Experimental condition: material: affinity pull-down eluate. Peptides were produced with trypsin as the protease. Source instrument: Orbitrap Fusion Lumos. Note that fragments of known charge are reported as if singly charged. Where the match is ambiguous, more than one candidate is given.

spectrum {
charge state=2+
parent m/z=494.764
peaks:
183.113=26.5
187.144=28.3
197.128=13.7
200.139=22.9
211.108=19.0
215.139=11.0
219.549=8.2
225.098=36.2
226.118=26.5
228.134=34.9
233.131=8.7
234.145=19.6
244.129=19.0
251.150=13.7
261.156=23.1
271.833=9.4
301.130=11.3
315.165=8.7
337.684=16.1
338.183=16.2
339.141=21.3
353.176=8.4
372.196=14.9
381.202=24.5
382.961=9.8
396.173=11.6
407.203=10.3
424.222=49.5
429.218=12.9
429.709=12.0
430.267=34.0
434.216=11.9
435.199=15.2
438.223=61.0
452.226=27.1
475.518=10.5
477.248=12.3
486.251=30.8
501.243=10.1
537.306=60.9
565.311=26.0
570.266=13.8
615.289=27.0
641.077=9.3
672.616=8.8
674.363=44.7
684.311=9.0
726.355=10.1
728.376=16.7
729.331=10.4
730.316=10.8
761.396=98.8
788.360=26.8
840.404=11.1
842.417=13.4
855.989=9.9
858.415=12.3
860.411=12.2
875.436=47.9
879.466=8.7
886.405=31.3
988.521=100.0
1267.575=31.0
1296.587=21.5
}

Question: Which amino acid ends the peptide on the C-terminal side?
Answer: Lysine, K.

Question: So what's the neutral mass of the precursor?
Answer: Subtract 1.00728 from the m/z and multiply the result by 2: 987.513 Da.

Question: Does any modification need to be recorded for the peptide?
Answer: No.

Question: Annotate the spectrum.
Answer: y2 261.156 | y3 424.222 | y4 537.306 | y5 674.363 | y5^2 337.684 | y6 761.396 | y6^2 381.202 | y7 875.436 | y7^2 438.223 | b2 228.134 | b3 315.165 | b4 452.226 | b5 565.311 | b6 728.376 | b7 842.417 | y2-NH3 244.129 | y6-H2O^2 372.196 | y7-NH3 858.415 | y7-H2O^2 429.218 | y7-NH3^2 429.709 | b2-NH3 211.108 | b4-H2O 434.216 | b4-NH3 435.199 | a2 200.139 | p-NH3^2 486.251 | p 988.521 | internal SH 225.098 | internal HL 251.150 | internal SHL 338.183 | internal NSH 339.141 | internal SHLY 501.243

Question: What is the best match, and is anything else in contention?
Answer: LNSHLYNK
Probability: 99%

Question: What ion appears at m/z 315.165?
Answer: The peak at m/z 315.165 is b3: the first 3 residues (LNS), charge 1+.

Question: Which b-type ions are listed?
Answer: b2, b3, b4, b5, b6 and b7.

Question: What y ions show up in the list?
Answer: y2, y3, y4, y5, y6 and y7.